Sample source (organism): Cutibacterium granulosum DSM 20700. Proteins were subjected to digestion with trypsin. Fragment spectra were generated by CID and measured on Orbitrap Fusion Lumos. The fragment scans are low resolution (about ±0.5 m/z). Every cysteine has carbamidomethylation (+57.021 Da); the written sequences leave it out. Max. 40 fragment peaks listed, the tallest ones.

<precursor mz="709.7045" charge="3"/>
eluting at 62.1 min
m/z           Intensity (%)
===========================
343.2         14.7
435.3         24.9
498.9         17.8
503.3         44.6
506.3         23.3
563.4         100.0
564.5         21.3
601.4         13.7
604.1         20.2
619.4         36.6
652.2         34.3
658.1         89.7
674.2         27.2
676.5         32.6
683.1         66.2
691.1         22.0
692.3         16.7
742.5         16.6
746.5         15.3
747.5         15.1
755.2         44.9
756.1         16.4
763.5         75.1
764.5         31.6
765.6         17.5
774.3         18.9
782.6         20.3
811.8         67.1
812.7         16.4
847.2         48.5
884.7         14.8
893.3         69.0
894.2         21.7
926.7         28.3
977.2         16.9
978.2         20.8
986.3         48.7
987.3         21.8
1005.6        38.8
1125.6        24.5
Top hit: GVWYIKPNENYSIQFLR
Certainty: 0.99
Not ruled out: n/a
Mass error: -1.5 ppm
Bonds covered: 10 of 16
Peak labels: b3 at 343.2, y3 at 435.3, b4 at 506.3, y4 at 563.4, y4 isotope at 564.5, b10++ or b5-H2O at 601.4, b5 at 619.4, y15+++ at 658.1, y5 at 676.5, b11++ at 683.1, y11++ at 691.1, y12++ at 755.2, y6 at 763.5, y6 isotope at 764.5, y13++ at 811.8, b14++ at 847.2, y14++ at 893.3, y7 at 926.7, b16++ or y15-H2O++ at 977.2, y15++ at 986.3